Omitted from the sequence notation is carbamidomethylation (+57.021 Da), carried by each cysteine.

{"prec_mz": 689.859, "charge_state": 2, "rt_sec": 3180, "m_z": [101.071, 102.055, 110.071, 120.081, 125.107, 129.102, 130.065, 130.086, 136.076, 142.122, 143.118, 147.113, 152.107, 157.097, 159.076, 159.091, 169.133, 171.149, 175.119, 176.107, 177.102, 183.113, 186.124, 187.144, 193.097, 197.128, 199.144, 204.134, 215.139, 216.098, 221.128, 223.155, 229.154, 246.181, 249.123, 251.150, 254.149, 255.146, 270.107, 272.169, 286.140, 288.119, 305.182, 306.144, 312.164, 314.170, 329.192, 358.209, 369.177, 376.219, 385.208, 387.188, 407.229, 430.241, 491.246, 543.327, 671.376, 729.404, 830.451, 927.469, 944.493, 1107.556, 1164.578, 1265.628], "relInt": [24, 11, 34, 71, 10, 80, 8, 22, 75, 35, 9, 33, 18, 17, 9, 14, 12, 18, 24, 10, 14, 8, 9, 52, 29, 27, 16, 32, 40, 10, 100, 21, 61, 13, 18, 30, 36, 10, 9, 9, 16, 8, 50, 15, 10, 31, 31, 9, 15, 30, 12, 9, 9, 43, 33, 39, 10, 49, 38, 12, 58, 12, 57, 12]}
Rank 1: LTGYNTWLTGPR
ID confidence: 0.99
Competing matches: -
Backbone bonds with an ion: 10 of 11
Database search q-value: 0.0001
Source protein: Uncharacterized electron transport protein YkgF (ykgF, P77536)
Residues: 267-278
Peaks accounted for:
ion	m/z
immonium Y	136.08
y8	944.49
y10	1164.58
a2	187.14
y6	729.40
y4	430.24
b2	215.14
y5	543.33
y7	830.45
b3-H2O	254.15
y3	329.19
b2-H2O	197.13
y1	175.12
immonium W	159.09
y8-NH3	927.47
y11	1265.63
b10	1107.56
y3-NH3	312.16
y2-NH3	255.15
y2	272.17

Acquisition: Species of origin: Escherichia coli. Digestion was done with trypsin. Data were collected with HCD fragmentation on Q Exactive.